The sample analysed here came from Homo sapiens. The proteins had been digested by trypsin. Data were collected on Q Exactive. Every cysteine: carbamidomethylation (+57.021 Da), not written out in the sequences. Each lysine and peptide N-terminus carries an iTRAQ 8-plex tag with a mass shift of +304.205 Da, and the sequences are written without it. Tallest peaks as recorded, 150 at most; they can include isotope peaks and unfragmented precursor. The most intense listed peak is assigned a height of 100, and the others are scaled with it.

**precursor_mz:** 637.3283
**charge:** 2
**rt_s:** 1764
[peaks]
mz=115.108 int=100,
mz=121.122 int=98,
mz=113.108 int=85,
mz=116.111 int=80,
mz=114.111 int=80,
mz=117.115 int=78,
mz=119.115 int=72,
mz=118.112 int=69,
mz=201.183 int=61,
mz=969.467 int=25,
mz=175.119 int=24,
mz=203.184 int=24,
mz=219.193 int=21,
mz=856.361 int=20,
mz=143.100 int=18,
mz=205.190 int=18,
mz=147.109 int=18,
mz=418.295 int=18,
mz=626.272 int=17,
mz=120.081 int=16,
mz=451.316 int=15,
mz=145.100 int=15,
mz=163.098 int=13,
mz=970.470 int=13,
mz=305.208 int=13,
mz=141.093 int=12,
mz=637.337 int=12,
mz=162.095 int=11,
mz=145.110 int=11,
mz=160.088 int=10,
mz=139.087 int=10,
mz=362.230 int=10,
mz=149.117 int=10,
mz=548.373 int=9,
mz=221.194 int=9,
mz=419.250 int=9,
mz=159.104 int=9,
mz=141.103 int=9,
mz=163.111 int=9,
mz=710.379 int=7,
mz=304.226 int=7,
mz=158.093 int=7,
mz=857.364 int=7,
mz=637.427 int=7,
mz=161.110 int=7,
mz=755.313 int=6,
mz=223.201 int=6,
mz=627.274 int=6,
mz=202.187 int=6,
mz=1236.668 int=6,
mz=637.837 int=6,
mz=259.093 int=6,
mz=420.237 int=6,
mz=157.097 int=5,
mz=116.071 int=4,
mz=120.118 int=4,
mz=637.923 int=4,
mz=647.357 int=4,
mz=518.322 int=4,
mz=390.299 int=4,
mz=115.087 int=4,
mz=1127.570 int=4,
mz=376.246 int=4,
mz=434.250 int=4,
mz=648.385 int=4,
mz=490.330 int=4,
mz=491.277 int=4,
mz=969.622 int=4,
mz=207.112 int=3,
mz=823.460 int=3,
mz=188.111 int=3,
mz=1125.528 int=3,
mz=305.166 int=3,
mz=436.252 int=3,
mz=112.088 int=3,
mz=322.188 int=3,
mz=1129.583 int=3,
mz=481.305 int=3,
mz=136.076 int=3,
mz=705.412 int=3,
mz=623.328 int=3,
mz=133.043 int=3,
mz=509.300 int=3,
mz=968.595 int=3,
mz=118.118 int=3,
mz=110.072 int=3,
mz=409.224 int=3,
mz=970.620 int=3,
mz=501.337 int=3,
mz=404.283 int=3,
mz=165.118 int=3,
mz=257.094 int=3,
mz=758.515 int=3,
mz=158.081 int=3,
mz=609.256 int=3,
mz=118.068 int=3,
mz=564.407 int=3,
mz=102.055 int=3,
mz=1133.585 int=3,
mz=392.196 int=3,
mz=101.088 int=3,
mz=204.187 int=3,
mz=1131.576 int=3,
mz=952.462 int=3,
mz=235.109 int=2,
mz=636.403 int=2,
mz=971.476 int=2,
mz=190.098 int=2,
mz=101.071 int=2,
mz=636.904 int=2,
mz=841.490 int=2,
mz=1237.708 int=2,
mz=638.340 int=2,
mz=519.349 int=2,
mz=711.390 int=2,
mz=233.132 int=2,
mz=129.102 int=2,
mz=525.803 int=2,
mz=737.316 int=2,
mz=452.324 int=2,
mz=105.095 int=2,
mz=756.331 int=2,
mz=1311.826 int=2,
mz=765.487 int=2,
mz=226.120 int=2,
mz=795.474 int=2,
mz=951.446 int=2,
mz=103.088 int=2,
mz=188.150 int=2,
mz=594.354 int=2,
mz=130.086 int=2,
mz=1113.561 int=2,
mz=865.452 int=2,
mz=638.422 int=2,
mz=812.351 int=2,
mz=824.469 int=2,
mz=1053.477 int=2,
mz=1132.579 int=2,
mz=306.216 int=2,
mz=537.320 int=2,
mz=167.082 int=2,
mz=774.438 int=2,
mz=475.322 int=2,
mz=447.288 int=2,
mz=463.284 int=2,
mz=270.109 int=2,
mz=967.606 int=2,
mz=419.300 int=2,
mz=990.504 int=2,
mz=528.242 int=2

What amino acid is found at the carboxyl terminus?
Arginine [R].

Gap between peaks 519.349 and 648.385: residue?
Observed difference: 129.036. Matching residue: glutamate (E). Residue mass: 129.043.

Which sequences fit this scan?
LTEGCSFR
Confidence in the match: high, 99%

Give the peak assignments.
102.055  immonium E
112.088  immonium R-NH3
113.108  reporter
114.111  reporter
115.108  reporter
116.111  reporter
117.115  reporter
118.112  reporter
118.118  reporter
119.115  reporter
120.118  reporter
121.122  reporter
133.043  immonium C(cam)
158.093  y1-NH3
175.119  y1
305.166  y2-NH3
322.188  y2
390.299  a1
392.196  y3-NH3
409.224  y3
418.295  b1
419.300  b1 isotope
501.337  b2-H2O
519.349  b2
609.256  y5-NH3
626.272  y5
627.274  y5 isotope
648.385  b3
705.412  b4
737.316  y6-H2O
755.313  y6
856.361  y7
857.364  y7 isotope
865.452  b5
952.462  b6

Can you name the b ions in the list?
b1, b2, b3, b4, b5 and b6.

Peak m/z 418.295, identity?
Ion: b1. m/z: 418.295. Corresponds to the first residue (L), charge 1+.

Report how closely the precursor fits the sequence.
The computed m/z is 637.3292; the error is therefore -1.5 ppm.